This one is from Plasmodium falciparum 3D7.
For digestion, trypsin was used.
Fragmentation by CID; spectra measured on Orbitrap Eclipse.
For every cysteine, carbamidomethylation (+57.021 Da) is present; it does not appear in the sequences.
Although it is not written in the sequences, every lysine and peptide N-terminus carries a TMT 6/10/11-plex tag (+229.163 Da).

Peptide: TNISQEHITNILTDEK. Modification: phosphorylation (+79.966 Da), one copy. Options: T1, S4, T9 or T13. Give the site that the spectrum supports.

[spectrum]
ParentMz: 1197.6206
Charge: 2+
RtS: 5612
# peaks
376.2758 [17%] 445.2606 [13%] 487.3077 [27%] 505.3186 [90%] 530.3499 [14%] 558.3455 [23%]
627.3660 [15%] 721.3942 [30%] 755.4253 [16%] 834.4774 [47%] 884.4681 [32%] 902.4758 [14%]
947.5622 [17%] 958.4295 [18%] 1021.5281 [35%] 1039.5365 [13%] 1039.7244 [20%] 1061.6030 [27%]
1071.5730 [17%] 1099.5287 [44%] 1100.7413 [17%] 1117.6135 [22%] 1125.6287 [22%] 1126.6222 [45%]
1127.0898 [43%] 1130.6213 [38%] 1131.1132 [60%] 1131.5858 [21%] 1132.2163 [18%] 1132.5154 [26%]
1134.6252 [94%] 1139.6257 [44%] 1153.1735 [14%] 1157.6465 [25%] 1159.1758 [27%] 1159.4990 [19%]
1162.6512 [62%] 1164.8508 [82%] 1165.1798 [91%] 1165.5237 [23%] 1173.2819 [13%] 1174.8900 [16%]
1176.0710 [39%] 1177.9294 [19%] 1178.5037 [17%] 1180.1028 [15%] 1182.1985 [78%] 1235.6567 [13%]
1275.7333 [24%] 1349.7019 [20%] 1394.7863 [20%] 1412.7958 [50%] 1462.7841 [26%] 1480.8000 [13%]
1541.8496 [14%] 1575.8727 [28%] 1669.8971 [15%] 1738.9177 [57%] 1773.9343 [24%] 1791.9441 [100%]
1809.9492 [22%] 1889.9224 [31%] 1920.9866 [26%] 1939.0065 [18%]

Placement on S4 fits b2 at 445.2606 and b3 at 558.3455; placement on T1 does not. The ions y8 at 1162.6512, y9 at 1275.7333 and y10 at 1412.7958 fit S4 and not T9. Ion(s) y5 at 834.4774, y8 at 1162.6512 and y10 at 1412.7958: match for S4, no match for T13. TNIS[+79.9663]QEHITNILTDEK, with S4 as the site.

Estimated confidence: 99%
Identified fragments:
| m/z | ion |
|---|---|
| 376.2758 | y1 |
| 445.2606 | b2 |
| 487.3077 | y2-H2O |
| 505.3186 | y2 |
| 530.3499 | a3 |
| 558.3455 | b3 |
| 627.3660 | b4-H3PO4 |
| 721.3942 | y4 |
| 755.4253 | b5-H3PO4 |
| 834.4774 | y5 |
| 884.4681 | b6-H3PO4 |
| 947.5622 | y6 |
| 1021.5281 | b7-H3PO4 |
| 1061.6030 | y7 |
| 1162.6512 | y8 |
| 1235.6567 | b9-H3PO4 |
| 1275.7333 | y9 |
| 1349.7019 | b10-H3PO4 |
| 1394.7863 | y10-H2O |
| 1412.7958 | y10 |
| 1462.7841 | b11-H3PO4 |
| 1541.8496 | y11 |
| 1575.8727 | b12-H3PO4 |
| 1669.8971 | y12 |
| 1738.9177 | y13-H3PO4 |
| 1791.9441 | b14-H3PO4 |
| 1889.9224 | b14 |
| 1920.9866 | b15-H3PO4 |